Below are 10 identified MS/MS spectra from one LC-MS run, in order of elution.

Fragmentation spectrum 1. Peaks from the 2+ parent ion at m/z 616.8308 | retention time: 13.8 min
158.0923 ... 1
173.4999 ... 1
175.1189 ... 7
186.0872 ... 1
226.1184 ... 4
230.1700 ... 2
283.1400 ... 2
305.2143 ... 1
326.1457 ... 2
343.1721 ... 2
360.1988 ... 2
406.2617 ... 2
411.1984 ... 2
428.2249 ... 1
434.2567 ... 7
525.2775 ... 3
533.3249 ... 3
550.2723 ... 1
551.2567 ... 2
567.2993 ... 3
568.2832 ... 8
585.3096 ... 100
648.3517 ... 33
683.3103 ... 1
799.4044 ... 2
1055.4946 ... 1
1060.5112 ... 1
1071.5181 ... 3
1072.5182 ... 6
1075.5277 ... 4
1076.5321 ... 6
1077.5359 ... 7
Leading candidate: (+304.21)-EVDPQGQR - 0.98
Modifications: a TMTpro tag on the N-terminus; Calculated monoisotopic mass: 1231.6482 Da; Species: Rattus norvegicus; Residues the ladder does not order: P4-Q5, G6-Q7
Explained peaks:
m/z 585.3096: y5
m/z 648.3517: b3
m/z 568.2832: y5-17
m/z 175.1189: y1
m/z 434.2567: b1
m/z 226.1184: internal PQ
m/z 533.3249: b2
m/z 343.1721: y3-17
m/z 411.1984: internal PQGQ
m/z 283.1400: internal PQG
m/z 406.2617: a1
m/z 799.4044: y7
m/z 360.1988: y3
m/z 158.0923: y1-17
m/z 186.0872: internal QG
m/z 683.3103: y6-17
m/z 305.2143: whole tag

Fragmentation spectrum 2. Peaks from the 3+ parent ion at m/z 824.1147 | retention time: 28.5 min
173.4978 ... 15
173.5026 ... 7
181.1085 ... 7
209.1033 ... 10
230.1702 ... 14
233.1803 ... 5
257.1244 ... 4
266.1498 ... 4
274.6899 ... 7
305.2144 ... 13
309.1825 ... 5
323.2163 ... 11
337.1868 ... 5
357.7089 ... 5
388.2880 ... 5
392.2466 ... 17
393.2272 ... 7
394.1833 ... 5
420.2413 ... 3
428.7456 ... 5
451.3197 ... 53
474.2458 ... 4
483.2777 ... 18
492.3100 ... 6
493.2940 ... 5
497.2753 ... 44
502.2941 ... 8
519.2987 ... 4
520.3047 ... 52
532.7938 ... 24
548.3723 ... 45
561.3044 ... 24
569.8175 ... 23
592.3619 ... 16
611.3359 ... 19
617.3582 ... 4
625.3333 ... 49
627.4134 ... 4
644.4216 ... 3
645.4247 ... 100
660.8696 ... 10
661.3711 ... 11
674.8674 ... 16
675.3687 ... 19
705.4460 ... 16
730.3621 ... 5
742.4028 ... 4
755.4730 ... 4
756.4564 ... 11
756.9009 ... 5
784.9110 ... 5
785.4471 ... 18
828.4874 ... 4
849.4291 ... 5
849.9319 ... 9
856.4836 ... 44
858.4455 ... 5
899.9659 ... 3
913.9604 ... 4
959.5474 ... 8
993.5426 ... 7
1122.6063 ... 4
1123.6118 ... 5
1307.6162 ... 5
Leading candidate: (+304.21)-SQPPAAHAGQVYGEQPPK(+304.21) - 0.99
Modifications: a TMTpro tag on the N-terminus and a TMTpro tag on K18; Calculated monoisotopic mass: 2469.3262 Da; Species: Rattus norvegicus; Residues the ladder does not order: P4-A5
Explained peaks:
m/z 645.4247: y3
m/z 451.3197: y1
m/z 520.3047: b2
m/z 625.3333: b10^2
m/z 548.3723: y2
m/z 497.2753: b7^2
m/z 856.4836: b6
m/z 532.7938: b8^2
m/z 561.3044: b9^2
m/z 675.3687: y9^2
m/z 785.4471: b5
m/z 392.2466: b1
m/z 674.8674: b11^2
m/z 305.2144: whole tag
m/z 323.2163: y3^2
m/z 756.4564: y4-17
m/z 209.1033: internal AH
m/z 849.9319: b14^2 M+1
m/z 959.5474: y6
m/z 502.2941: b2-18
m/z 181.1085: internal AH-28
m/z 274.6899: y2^2
m/z 993.5426: b7
m/z 492.3100: a2
m/z 394.1833: internal HAGQ
m/z 784.9110: b13^2
m/z 337.1868: internal PPAA
m/z 849.4291: b14^2
m/z 1123.6118: y7 M+1
m/z 266.1498: internal PPA
m/z 755.4730: y4-18
m/z 627.4134: y3-18
m/z 474.2458: internal PPAAH
m/z 257.1244: internal AGQ
m/z 828.4874: a6
m/z 1122.6063: y7
m/z 617.3582: b3

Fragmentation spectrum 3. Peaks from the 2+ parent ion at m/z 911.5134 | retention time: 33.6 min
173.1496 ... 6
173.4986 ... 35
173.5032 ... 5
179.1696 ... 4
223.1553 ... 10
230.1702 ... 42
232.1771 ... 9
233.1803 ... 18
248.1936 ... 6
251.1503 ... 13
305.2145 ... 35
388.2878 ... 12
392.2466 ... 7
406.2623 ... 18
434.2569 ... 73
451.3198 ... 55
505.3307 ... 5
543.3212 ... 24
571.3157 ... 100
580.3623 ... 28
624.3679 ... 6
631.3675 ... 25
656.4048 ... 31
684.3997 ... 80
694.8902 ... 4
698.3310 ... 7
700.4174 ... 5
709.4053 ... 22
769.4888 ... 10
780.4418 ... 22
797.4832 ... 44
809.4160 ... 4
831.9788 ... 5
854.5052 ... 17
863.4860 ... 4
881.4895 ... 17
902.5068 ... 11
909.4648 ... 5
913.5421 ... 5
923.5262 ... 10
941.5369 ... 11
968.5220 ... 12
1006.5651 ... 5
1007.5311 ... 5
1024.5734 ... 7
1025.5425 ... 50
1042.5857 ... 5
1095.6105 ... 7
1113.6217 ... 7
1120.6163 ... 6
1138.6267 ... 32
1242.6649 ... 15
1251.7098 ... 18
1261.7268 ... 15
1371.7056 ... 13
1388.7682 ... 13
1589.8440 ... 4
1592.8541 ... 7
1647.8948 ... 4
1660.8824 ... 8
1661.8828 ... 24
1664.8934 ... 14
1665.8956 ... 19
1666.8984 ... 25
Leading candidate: (+304.21)-EHLLGSTAEEK(+304.21) - 0.99
Modifications: a TMTpro tag on the N-terminus and a TMTpro tag on K11; Calculated monoisotopic mass: 1821.0129 Da; Species: Rattus norvegicus; Residues the ladder does not order: none
Explained peaks:
m/z 571.3157: b2
m/z 684.3997: b3
m/z 434.2569: b1
m/z 451.3198: y1
m/z 1025.5425: y7
m/z 797.4832: b4
m/z 305.2145: whole tag
m/z 1138.6267: y8
m/z 656.4048: a3
m/z 580.3623: y2
m/z 543.3212: a2
m/z 780.4418: y4
m/z 709.4053: y3
m/z 1251.7098: y9
m/z 406.2623: a1
m/z 854.5052: b5
m/z 881.4895: y5
m/z 1242.6649: b9
m/z 1388.7682: y10
m/z 1371.7056: b10
m/z 251.1503: internal HL
m/z 968.5220: y6
m/z 941.5369: b6
m/z 902.5068: p-18^2
m/z 923.5262: b6-18
m/z 223.1553: internal HL-28
m/z 769.4888: a4
m/z 1024.5734: b7-18
m/z 1113.6217: b8
m/z 1095.6105: b8-18
m/z 1120.6163: y8-18
m/z 1042.5857: b7
m/z 1007.5311: y7-18
m/z 913.5421: a6
m/z 863.4860: y5-18
m/z 694.8902: y10^2

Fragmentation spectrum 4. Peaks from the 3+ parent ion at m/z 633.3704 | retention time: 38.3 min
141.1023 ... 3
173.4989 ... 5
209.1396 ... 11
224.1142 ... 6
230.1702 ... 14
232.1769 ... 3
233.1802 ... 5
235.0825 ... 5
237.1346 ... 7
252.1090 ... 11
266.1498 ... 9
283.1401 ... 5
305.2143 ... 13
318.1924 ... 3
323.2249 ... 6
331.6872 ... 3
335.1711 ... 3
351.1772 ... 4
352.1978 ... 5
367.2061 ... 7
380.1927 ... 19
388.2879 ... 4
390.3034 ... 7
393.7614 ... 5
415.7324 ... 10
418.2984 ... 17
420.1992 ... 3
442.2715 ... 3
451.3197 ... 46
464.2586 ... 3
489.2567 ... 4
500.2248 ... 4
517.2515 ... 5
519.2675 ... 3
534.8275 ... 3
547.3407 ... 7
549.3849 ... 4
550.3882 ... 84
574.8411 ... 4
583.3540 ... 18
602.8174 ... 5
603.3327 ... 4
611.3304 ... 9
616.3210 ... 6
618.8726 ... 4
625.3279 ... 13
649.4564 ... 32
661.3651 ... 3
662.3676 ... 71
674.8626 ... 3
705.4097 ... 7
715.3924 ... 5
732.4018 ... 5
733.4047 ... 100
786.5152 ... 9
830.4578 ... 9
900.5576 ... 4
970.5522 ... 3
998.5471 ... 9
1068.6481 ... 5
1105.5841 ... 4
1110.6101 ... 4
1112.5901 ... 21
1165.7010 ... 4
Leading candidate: (+304.21)-LEDAPPANHVVK(+304.21) - 0.99
Modifications: a TMTpro tag on the N-terminus and a TMTpro tag on K12; Calculated monoisotopic mass: 1897.0918 Da; Residues the ladder does not order: P6-A7
Explained peaks:
m/z 733.4047: b4
m/z 550.3882: y2
m/z 662.3676: b3
m/z 451.3197: y1
m/z 649.4564: y3
m/z 1112.5901: b8
m/z 380.1927: internal PPAN
m/z 583.3540: y8^2
m/z 418.2984: b1
m/z 305.2143: whole tag
m/z 625.3279: b9^2
m/z 209.1396: internal HV-28
m/z 252.1090: internal NH
m/z 830.4578: b5
m/z 266.1498: internal APP
m/z 998.5471: b7
m/z 786.5152: y4
m/z 547.3407: b2
m/z 705.4097: a4
m/z 390.3034: a1
m/z 237.1346: internal HV
m/z 224.1142: internal NH-28
m/z 616.3210: b9-18^2
m/z 715.3924: b4-18
m/z 393.7614: y4^2
m/z 283.1401: internal PAN
m/z 517.2515: internal PPANH
m/z 1068.6481: y7
m/z 1165.7010: y8
m/z 618.8726: y9^2
m/z 900.5576: y5
m/z 574.8411: y8-17^2
m/z 351.1772: internal NHV
m/z 970.5522: a7
m/z 420.1992: internal PANH
m/z 442.2715: y5-17^2
m/z 674.8626: b10^2
m/z 534.8275: y7^2
m/z 519.2675: internal PANHV

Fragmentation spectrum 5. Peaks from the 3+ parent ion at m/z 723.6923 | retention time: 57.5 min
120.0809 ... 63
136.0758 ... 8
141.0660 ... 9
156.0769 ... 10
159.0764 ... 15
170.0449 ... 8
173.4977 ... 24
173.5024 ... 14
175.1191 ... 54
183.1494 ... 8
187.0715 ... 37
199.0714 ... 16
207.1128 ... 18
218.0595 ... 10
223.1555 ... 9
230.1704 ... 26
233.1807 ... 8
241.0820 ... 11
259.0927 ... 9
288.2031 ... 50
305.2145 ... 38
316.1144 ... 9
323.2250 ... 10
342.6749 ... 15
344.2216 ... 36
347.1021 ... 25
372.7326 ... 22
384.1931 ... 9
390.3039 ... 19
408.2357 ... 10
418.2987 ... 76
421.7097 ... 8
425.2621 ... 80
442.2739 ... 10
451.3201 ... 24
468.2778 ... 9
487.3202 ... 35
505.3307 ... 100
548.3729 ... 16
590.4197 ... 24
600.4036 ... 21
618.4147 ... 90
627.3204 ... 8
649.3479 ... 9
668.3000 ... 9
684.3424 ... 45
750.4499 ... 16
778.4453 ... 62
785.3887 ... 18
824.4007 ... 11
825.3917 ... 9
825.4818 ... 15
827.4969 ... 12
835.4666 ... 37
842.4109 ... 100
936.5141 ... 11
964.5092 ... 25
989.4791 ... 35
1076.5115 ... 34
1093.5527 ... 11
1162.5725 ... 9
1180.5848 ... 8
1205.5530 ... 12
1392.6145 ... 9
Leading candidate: (+304.21)-LSLC(+57.02)GEESFGTGSDHIR - 0.99
Modifications: a TMTpro tag on the N-terminus and carbamidomethylation on C4; Calculated monoisotopic mass: 2168.0493 Da; Species: Rattus norvegicus; Residues the ladder does not order: S13-D14
Explained peaks:
m/z 505.3307: b2
m/z 842.4109: y8
m/z 618.4147: b3
m/z 425.2621: y3
m/z 418.2987: b1
m/z 120.0809: immonium F
m/z 778.4453: b4
m/z 175.1191: y1
m/z 288.2031: y2
m/z 684.3424: y6
m/z 305.2145: whole tag
m/z 835.4666: b5
m/z 187.0715: internal GE
m/z 487.3202: b2-18
m/z 989.4791: y9
m/z 1076.5115: y10
m/z 347.1021: internal C(+57.02)GE
m/z 964.5092: b6
m/z 590.4197: a3
m/z 600.4036: b3-18
m/z 390.3039: a1
m/z 785.3887: y7
m/z 750.4499: a4
m/z 159.0764: internal GT
m/z 342.6749: y6^2
m/z 1205.5530: y11
m/z 936.5141: a6
m/z 824.4007: y8-18
m/z 1093.5527: b7
m/z 241.0820: internal EE-18
m/z 218.0595: internal C(+57.02)G
m/z 408.2357: y3-17
m/z 384.1931: y7-18^2
m/z 825.3917: y8-17
m/z 316.1144: internal GEE
m/z 259.0927: internal EE
m/z 1162.5725: b8-18
m/z 141.0660: internal GT-18
m/z 1180.5848: b8
m/z 627.3204: y5
m/z 421.7097: y8^2

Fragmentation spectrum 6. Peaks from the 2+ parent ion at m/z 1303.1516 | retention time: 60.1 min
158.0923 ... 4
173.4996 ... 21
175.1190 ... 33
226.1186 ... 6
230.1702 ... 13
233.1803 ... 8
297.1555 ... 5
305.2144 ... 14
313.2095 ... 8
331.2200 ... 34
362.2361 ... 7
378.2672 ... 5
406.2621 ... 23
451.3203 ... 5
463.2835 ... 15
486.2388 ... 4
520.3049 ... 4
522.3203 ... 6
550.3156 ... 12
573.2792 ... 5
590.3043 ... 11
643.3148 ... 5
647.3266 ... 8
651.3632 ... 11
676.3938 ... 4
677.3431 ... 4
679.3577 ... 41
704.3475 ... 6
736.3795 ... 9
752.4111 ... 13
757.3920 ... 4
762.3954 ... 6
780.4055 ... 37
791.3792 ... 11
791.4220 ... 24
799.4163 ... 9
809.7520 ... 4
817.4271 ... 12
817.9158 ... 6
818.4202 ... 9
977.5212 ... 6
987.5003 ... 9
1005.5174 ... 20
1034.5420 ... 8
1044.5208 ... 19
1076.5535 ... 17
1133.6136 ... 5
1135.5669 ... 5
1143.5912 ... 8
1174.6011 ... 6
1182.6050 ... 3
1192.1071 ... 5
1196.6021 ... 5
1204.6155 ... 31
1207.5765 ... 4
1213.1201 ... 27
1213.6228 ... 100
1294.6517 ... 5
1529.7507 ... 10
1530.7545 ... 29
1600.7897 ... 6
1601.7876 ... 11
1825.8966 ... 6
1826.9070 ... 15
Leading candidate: (+304.21)-TGSETPQAPMSAVGPVSGGPGGFGR - 0.99
Modifications: a TMTpro tag on the N-terminus; Calculated monoisotopic mass: 2604.2927 Da; Species: Rattus norvegicus; Residues the ladder does not order: P6-Q7, P9-A12, P15-V16, P20-G24
Explained peaks:
m/z 679.3577: b4
m/z 780.4055: b5
m/z 175.1190: y1
m/z 406.2621: b1
m/z 1005.5174: b7
m/z 1044.5208: y12
m/z 1076.5535: b8
m/z 463.2835: b2
m/z 305.2144: whole tag
m/z 752.4111: a5
m/z 550.3156: b3
m/z 1601.7876: b14-17
m/z 590.3043: y6
m/z 791.3792: y9
m/z 651.3632: a4
m/z 1529.7507: y17
m/z 987.5003: y11
m/z 1143.5912: y13
m/z 647.3266: y7
m/z 226.1186: internal PQ
m/z 762.3954: b5-18
m/z 1600.7897: y18
m/z 977.5212: a7
m/z 704.3475: y8
m/z 522.3203: a3
m/z 1825.8966: y20
m/z 297.1555: internal PQA
m/z 378.2672: a1
m/z 573.2792: y6-17
m/z 1294.6517: p-17^2
m/z 158.0923: y1-17
m/z 486.2388: internal PMSAV

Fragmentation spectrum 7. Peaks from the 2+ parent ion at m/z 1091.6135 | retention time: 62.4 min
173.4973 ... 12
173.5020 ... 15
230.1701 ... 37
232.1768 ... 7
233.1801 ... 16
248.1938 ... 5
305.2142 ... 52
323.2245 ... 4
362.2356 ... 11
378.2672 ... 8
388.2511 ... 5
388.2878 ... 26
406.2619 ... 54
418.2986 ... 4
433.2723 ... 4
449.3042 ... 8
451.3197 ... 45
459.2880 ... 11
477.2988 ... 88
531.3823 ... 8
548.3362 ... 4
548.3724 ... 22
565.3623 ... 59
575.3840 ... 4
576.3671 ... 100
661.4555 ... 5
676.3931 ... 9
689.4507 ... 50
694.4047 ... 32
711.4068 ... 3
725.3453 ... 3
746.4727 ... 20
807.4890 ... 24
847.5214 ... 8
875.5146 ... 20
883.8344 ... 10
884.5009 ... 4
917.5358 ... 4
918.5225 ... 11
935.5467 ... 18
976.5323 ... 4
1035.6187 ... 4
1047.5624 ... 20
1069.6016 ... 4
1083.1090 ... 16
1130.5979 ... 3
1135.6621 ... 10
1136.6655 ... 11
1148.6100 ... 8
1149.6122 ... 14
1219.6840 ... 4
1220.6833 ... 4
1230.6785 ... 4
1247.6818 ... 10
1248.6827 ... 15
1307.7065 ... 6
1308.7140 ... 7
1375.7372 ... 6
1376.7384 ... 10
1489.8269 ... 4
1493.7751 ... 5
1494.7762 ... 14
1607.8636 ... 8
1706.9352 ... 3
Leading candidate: (+304.21)-TAVLGEGDTVQLENK(+304.21) - 0.99
Modifications: a TMTpro tag on the N-terminus and a TMTpro tag on K15; Calculated monoisotopic mass: 2181.2138 Da; Species: Rattus norvegicus; Residues the ladder does not order: G7-D8
Explained peaks:
m/z 576.3671: b3
m/z 477.2988: b2
m/z 565.3623: y2
m/z 406.2619: b1
m/z 305.2142: whole tag
m/z 689.4507: b4
m/z 451.3197: y1
m/z 694.4047: y3
m/z 807.4890: y4
m/z 548.3724: a3
m/z 875.5146: b6
m/z 746.4727: b5
m/z 1047.5624: b8
m/z 935.5467: y5
m/z 1083.1090: p-17^2
m/z 1248.6827: b10 M+1
m/z 1136.6655: y7 M+1
m/z 918.5225: y5-17
m/z 459.2880: b2-18
m/z 1376.7384: b11 M+1
m/z 1247.6818: b10
m/z 1135.6621: y7
m/z 676.3931: y3-18
m/z 1148.6100: b9
m/z 378.2672: a1
m/z 847.5214: a6
m/z 449.3042: a2
m/z 1308.7140: y9 M+1
m/z 1375.7372: b11
m/z 1307.7065: y9
m/z 1493.7751: y11
m/z 661.4555: a4
m/z 548.3362: y2-17
m/z 917.5358: y5-18
m/z 1220.6833: a10 M+1
m/z 1219.6840: a10
m/z 1130.5979: b9-18

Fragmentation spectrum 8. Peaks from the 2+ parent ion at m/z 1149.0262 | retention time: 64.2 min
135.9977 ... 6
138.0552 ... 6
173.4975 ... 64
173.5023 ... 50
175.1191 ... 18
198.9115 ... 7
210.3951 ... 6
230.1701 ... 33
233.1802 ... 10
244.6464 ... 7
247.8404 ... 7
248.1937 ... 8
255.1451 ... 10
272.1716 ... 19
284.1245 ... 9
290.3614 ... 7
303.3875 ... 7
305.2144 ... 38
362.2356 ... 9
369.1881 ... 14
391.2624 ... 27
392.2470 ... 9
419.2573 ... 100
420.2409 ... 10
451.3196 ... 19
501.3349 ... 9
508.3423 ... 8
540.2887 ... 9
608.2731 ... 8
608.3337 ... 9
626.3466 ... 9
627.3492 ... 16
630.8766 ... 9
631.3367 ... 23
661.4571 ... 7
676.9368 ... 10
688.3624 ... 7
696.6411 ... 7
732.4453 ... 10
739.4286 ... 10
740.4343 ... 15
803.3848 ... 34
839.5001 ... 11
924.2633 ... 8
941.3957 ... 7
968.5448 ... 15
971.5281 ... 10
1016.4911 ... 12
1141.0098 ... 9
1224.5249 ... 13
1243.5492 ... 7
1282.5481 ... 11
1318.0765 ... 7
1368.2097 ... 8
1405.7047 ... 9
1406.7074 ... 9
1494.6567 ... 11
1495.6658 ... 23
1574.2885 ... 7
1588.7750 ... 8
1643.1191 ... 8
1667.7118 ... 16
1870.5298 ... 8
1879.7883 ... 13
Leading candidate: (+304.21)-NPDGDVNGPWC(+57.02)YTMNPR - 0.99
Modifications: a TMTpro tag on the N-terminus and carbamidomethylation on C11; Calculated monoisotopic mass: 2296.0326 Da; Species: Rattus norvegicus; Residues the ladder does not order: P2-D3, V6-N7, P9-W10, C11-N15
Explained peaks:
m/z 419.2573: b1
m/z 305.2144: whole tag
m/z 803.3848: b5
m/z 391.2624: a1
m/z 631.3367: b3
m/z 272.1716: y2
m/z 175.1191: y1
m/z 369.1881: y3-17
m/z 1224.5249: y9
m/z 1016.4911: b7
m/z 1494.6567: y12
m/z 255.1451: y2-17
m/z 688.3624: b4
m/z 941.3957: y7

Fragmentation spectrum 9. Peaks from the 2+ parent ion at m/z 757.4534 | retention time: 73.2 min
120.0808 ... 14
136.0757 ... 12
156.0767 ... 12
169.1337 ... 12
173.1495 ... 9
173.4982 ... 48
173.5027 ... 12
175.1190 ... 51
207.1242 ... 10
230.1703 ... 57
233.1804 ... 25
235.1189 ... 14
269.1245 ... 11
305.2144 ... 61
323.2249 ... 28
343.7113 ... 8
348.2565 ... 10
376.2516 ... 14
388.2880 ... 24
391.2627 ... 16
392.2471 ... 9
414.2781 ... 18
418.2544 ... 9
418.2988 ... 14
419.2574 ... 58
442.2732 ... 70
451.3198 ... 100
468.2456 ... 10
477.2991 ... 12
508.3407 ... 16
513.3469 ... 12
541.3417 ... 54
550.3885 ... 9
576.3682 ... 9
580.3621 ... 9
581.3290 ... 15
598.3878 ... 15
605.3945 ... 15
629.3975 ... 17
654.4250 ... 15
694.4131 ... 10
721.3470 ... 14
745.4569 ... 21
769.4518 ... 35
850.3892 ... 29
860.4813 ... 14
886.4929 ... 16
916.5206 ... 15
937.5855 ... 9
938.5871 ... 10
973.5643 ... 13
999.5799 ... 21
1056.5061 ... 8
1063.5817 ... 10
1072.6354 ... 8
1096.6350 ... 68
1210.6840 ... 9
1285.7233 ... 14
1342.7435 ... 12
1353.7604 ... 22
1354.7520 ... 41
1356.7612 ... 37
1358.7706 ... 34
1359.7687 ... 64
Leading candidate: (+304.21)-HVIDFFK(+304.21) - 0.99
Modifications: a TMTpro tag on the N-terminus and a TMTpro tag on K7; Calculated monoisotopic mass: 1512.8950 Da; Species: Rattus norvegicus; Residues the ladder does not order: none
Explained peaks:
m/z 451.3198: y1
m/z 442.2732: b1
m/z 305.2144: whole tag
m/z 541.3417: b2
m/z 769.4518: b4
m/z 745.4569: y3
m/z 414.2781: a1
m/z 598.3878: y2
m/z 916.5206: b5
m/z 654.4250: b3
m/z 120.0808: immonium F
m/z 860.4813: y4
m/z 973.5643: y5
m/z 513.3469: a2
m/z 1063.5817: b6
m/z 1072.6354: y6

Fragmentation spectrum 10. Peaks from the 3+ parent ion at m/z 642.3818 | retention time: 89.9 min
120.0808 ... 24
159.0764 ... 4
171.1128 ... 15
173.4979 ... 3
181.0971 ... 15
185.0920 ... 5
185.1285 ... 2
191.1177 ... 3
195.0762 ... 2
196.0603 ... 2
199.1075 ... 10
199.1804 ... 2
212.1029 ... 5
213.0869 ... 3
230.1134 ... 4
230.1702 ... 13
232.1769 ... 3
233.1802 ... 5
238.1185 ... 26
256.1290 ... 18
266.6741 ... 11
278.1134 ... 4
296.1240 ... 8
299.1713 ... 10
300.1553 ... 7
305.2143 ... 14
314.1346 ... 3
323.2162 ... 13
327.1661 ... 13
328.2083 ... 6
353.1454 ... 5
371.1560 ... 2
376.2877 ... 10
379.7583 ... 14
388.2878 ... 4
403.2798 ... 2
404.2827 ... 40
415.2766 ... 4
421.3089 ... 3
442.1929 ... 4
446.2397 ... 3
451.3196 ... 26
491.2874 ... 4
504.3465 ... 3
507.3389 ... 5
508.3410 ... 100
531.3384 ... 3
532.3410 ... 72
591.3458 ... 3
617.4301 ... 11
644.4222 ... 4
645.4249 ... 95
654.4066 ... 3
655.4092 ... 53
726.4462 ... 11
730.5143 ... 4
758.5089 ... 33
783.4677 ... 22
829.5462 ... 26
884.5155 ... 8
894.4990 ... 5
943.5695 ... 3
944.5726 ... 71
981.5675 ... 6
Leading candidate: (+304.21)-VQLLADPTGAFGK(+304.21) - 0.99
Modifications: a TMTpro tag on the N-terminus and a TMTpro tag on K13; Calculated monoisotopic mass: 1924.1279 Da; Species: Rattus norvegicus; Residues the ladder does not order: none
Explained peaks:
m/z 508.3410: y2
m/z 645.4249: b3
m/z 532.3410: b2
m/z 944.5726: b6
m/z 655.4092: y3
m/z 404.2827: b1
m/z 758.5089: b4
m/z 451.3196: y1
m/z 238.1185: internal PTG-18
m/z 829.5462: b5
m/z 120.0808: immonium F
m/z 783.4677: y5
m/z 256.1290: internal PTG
m/z 171.1128: internal PT-28
m/z 181.0971: internal PT-18
m/z 305.2143: whole tag
m/z 327.1661: internal PTGA
m/z 726.4462: y4
m/z 617.4301: a3
m/z 376.2877: a1
m/z 199.1075: internal PT
m/z 296.1240: internal DPT-18
m/z 884.5155: y6
m/z 300.1553: internal LAD
m/z 328.2083: y3^2
m/z 981.5675: y7
m/z 185.0920: internal DP-28
m/z 212.1029: internal TGA-18
m/z 730.5143: a4
m/z 491.2874: y7^2
m/z 159.0764: internal TG
m/z 230.1134: internal TGA
m/z 314.1346: internal DPT
m/z 213.0869: internal DP
m/z 504.3465: a2
m/z 185.1285: internal LA
m/z 371.1560: internal DPTG

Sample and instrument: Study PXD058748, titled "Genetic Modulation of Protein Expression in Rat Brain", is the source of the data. The sample was sourced from Rattus norvegicus. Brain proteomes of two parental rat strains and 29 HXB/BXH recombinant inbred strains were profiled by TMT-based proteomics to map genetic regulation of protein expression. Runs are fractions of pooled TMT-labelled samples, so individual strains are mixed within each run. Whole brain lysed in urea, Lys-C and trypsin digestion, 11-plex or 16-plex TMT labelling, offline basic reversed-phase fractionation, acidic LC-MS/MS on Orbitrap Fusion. The sample: material: whole brain. Proteins were subjected to digestion with trypsin. Note that the data were acquired on Orbitrap Fusion with HCD fragmentation.